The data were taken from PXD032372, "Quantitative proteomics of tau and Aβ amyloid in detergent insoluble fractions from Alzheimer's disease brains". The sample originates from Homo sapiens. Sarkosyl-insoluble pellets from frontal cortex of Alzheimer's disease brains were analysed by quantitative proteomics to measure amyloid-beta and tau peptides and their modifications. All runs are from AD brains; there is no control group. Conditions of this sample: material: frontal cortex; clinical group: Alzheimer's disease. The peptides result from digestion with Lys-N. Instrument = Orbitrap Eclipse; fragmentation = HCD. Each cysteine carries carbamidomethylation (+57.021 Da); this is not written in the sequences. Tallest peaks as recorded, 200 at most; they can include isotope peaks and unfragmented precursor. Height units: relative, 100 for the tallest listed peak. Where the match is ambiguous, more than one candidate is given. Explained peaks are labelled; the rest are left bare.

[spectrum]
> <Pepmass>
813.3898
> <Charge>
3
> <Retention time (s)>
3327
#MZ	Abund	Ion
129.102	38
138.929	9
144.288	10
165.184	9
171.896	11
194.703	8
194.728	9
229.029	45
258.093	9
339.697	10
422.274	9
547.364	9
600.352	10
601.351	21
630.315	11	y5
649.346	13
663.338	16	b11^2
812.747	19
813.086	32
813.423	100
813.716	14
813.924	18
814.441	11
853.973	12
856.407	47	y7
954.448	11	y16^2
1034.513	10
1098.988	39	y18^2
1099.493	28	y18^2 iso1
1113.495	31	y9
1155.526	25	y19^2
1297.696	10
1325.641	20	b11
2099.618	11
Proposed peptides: {"KICEGFRASLYPCPETPQER": "90%"}
Precursor error: -1.8 ppm
Cleavages seen: 6 of 19
From protein: V-type proton ATPase 116 kDa subunit a 1 (ATP6V0A1, Q93050)
Taxon: Homo sapiens
Observed mass: 2437.148 Da